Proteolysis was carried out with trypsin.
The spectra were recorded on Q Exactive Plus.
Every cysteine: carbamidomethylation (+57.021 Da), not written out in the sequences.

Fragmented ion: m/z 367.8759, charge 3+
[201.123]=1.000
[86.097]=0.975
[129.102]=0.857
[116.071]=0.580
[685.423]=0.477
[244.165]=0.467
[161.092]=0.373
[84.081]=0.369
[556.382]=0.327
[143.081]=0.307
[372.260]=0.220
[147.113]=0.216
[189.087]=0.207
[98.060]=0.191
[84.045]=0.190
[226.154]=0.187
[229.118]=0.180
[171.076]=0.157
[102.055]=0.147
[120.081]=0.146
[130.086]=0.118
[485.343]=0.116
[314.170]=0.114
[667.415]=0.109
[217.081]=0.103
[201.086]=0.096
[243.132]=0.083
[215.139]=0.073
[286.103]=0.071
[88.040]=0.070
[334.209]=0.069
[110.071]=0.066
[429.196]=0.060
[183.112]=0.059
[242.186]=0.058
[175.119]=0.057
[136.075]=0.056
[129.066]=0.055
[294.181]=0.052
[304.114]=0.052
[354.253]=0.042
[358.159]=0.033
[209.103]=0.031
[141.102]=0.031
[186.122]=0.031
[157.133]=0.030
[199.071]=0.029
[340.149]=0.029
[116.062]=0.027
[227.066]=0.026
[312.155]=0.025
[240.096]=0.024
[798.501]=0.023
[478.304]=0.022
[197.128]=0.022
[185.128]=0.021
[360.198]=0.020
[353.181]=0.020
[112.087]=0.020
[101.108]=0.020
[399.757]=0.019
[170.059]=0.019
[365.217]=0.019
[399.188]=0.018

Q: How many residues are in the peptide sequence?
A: It contains 10 residues.

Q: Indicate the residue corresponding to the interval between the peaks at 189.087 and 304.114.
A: The match is aspartate (D): gap 115.027, residue mass 115.027.

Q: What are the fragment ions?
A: y1+ +K = 147.113, y2+ +P = 244.165, y3+ +K = 372.260, y4+ +I = 485.343, y5+ +A = 556.382, y6+ +E = 685.423, y7+ +I = 798.501, y7++ = 399.757, b2+ +ST = 189.087, b3+ +D = 304.114, y1-H2O+ = 129.102, y1-NH3+ = 130.086, y2-H2O+ = 226.154, y6-H2O+ = 667.415, y6-H2O++ = 334.209, b2-H2O+ = 171.076, b3-H2O+ = 286.103, b4-H2O+ = 399.188, a2+ = 161.092, int. AI-CO = 157.133, int. AI = 185.128, int. TD-H2O = 199.071, int. EA = 201.086, int. DI-CO = 201.123, int. IE-CO = 215.139, int. TD = 217.081, int. DI = 229.118, int. IK = 242.186, int. IE = 243.132, int. IEA = 314.170, int. DIE-H2O = 340.149, int. DIE = 358.159, int. DIEA = 429.196, immonium E-H2O = 84.045, immonium K-NH3 = 84.081, immonium L/I = 86.097, immonium D = 88.040, immonium K = 101.108, immonium E = 102.055

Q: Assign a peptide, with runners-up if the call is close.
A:
  STDIEAIKPK | almost certain

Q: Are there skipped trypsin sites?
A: No site was missed.